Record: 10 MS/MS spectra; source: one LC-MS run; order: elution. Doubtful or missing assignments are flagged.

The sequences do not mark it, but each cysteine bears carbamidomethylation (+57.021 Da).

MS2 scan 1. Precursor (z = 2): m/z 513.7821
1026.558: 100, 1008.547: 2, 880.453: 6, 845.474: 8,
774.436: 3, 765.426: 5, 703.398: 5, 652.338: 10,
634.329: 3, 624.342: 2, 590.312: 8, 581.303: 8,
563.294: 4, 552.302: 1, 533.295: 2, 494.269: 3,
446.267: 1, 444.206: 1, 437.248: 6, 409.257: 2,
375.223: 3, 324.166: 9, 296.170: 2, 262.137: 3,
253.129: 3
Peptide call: no peptide assigned

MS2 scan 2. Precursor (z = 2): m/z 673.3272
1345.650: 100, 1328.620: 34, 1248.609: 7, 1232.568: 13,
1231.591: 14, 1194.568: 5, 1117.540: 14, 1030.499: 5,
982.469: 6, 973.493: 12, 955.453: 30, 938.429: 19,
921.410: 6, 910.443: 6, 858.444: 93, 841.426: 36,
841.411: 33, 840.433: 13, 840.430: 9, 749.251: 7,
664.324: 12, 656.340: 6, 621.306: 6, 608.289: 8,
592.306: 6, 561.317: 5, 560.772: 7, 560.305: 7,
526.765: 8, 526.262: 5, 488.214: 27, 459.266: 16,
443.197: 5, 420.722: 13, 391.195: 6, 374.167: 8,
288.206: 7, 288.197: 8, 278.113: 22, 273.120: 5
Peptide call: YNIN(-17.03)PSNTGNLR
Confidence: fair, 75%
Other possibilities: another sequence or form [speculative, 25%]
Peak labels: y2 288.206, y4 459.266, y5 560.305, y8 858.444, y9 955.453, b2 278.113, b3 391.195, b4 488.214, y6-H2O 656.340, y8-H2O 840.433, y8-NH3 841.411, y8-H2O 2+ 420.722, y9-NH3 938.429, y10-NH3 2+ 526.262, b3-NH3 374.167, p-H2O 2+ 664.324, p 1345.650, int. NTG 273.120

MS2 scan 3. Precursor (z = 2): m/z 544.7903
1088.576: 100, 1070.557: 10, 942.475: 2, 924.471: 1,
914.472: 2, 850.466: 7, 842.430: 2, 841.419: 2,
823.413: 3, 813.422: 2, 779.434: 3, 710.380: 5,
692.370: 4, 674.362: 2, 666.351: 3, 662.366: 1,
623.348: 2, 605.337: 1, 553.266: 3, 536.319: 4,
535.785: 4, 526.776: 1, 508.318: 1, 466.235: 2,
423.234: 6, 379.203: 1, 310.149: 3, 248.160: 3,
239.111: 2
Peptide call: unidentified

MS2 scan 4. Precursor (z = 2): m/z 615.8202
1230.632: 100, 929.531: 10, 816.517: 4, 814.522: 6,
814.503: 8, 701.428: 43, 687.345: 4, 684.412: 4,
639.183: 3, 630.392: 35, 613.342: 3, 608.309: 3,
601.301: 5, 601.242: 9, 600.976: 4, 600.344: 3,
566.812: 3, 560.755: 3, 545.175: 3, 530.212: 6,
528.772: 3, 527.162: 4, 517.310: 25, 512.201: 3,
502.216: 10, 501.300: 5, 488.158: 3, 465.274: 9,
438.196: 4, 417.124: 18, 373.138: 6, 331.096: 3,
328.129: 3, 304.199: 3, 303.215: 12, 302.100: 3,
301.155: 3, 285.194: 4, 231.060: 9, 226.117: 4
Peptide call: DDADLAIVDKR
Confidence: firm, 99%
Other possibilities: none found
Precursor mass error: +0.5 ppm | Cleavages seen: 8 of 10 | Specificity: one end was not made by the enzyme
Peak labels: y2 303.215, y4 517.310, y5 630.392, y6 701.428, y7 814.522, y8 929.531, y8 2+ 465.274, b2 231.060, b3 302.100, b4 417.124, b5 530.212, b6 601.242, b10 2+ 528.772, y6-NH3 684.412, b5-H2O 512.201, a5 502.216, p 1230.632

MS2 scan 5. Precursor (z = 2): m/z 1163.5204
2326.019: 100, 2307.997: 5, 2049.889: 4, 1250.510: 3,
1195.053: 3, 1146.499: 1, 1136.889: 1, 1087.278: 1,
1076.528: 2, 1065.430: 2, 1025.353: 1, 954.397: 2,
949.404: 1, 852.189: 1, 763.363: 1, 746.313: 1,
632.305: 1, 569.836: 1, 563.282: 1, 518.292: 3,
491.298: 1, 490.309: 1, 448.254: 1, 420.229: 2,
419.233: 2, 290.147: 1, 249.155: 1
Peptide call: LYAAVGSNSNVGEN(+0.98)GMENEVDR
Confidence: good, 85%
Other possibilities: another sequence or form [speculative, 15%]
Precursor mass error: +3.6 ppm | Cleavages seen: 7 of 21
Peak labels: y2 290.147, y5 632.305, y8 949.404, y11 1250.510, y18 2+ 954.397, y20 2049.889, b4 419.233, b5 518.292, b11 1076.528, p 2326.019

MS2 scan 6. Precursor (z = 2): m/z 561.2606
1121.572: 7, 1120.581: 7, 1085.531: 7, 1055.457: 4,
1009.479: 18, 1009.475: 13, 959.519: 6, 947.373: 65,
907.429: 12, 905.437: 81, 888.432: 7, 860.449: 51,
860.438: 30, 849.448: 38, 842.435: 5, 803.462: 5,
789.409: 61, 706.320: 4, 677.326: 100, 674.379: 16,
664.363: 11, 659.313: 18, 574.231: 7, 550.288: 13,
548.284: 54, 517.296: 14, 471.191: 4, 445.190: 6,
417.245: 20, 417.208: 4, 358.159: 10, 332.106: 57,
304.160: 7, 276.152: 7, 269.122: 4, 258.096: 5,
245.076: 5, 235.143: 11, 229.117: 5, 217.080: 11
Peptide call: SEDLEMLER
Confidence: firm, 99%
Other possibilities: none found
Precursor mass error: -0.3 ppm | Cleavages seen: 6 of 8 | Specificity: one end was not made by the enzyme
Peak labels: y2 304.160, y3 417.245, y4 548.284, y5 677.326, y7 905.437, b2 217.080, b3 332.106, b4 445.190, b5 574.231, y5-H2O 659.313, int. DL 229.117, int. ED 245.076, int. EDL 358.159

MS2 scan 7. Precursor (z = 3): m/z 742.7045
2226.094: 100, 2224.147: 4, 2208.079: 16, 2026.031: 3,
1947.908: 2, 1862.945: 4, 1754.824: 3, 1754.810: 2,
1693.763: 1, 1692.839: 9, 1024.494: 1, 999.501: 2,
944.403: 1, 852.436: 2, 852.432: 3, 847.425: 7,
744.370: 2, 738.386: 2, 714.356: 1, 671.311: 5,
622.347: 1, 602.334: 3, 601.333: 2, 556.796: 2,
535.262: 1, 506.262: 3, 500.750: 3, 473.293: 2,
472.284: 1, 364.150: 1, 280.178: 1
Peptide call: EAYGIHASN(+0.98)GILFNHESPLR
Confidence: good, 95%
Other possibilities: none found
Precursor mass error: +2.3 ppm | Cleavages seen: 11 of 19
Peak labels: y4 472.284, y5 601.333, y6 738.386, y7 852.432, y8 999.501, y9 2+ 556.796, y15 1692.839, y17 1862.945, y18 2026.031, b3 364.150, b6 671.311, b9 944.403, b16 1754.810, p 2226.094

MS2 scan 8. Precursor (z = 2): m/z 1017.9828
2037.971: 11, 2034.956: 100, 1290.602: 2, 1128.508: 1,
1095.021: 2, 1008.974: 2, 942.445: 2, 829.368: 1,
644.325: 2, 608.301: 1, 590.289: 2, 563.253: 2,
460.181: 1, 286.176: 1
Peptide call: PGTSSTLTYGQLHEEVCR
Confidence: good, 90%
Other possibilities: none found
Precursor mass error: +1.7 ppm | Cleavages seen: 5 of 17 | Specificity: one end was not made by the enzyme
Peak labels: y4 563.253, y6 829.368, y7 942.445, y10 1290.602, b7 644.325, p-H2O 2+ 1008.974, p 2034.956

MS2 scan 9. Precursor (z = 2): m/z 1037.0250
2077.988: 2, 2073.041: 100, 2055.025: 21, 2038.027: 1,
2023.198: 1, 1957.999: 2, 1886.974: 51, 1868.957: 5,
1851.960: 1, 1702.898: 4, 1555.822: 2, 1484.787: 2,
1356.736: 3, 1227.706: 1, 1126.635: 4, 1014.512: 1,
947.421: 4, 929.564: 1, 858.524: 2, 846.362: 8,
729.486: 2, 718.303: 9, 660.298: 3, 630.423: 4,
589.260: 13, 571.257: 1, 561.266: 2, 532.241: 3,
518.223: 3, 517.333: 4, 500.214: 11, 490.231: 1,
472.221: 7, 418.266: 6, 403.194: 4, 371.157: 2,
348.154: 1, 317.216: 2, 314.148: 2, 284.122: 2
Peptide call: DAPSFAEQTNT(-18.01)AEVLVTGIK
Confidence: good, 85%
Other possibilities: another sequence or form [speculative, 15%]
Precursor mass error: -3.4 ppm | Cleavages seen: 16 of 19
Peak labels: y3 317.216, y4 418.266, y5 517.333, y6 630.423, y7 729.486, y8 858.524, y9 929.564, y11 1126.635, y12 1227.706, y14 1484.787, y15 1555.822, y16 1702.898, y18 1886.974, y19 1957.999, b3 284.122, b4 371.157, b5 518.223, b6 589.260, b7 718.303, b8 846.362, b9 947.421, y18-H2O 1868.957, b5-H2O 500.214, b6-H2O 571.257, a5 490.231, a6 561.266, p 2073.041, int. FAE 348.154, int. APSF 403.194, int. PSFAE 532.241, int. PSFAEQ 660.298

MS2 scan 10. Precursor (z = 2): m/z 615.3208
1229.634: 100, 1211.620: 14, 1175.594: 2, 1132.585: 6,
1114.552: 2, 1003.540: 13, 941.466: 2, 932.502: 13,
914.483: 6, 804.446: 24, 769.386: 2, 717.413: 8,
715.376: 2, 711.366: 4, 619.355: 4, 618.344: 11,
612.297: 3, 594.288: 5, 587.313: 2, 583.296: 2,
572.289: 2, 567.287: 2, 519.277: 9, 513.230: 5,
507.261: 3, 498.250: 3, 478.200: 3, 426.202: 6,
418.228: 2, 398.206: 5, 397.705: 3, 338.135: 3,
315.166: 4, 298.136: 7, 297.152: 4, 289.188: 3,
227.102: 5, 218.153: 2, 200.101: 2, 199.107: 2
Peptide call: PEAQSVVTEAAK
Confidence: firm, 99%
Other possibilities: none found
Precursor mass error: -2.3 ppm | Cleavages seen: 10 of 11 | Specificity: one end was not made by the enzyme
Peak labels: y2 218.153, y3 289.188, y4 418.228, y5 519.277, y6 618.344, y7 717.413, y8 804.446, y9 932.502, y10 1003.540, y11 1132.585, b2 227.102, b3 298.136, b4 426.202, b5 513.230, b6 612.297, b7 711.366, y9-H2O 914.483, b6-H2O 594.288, a2 199.107, a4 398.206, p 1229.634, int. AQ 200.101, int. QSV 315.166

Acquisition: The specimen is from Caulobacter vibrioides NA1000. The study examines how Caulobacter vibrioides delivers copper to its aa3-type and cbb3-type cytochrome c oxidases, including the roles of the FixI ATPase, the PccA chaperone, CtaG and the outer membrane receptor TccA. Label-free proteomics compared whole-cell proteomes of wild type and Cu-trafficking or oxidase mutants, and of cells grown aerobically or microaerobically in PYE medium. The sample: strain: NA1000; material: whole cells. Digestion of the proteins employed trypsin. Note that the instrument was timsTOF Pro.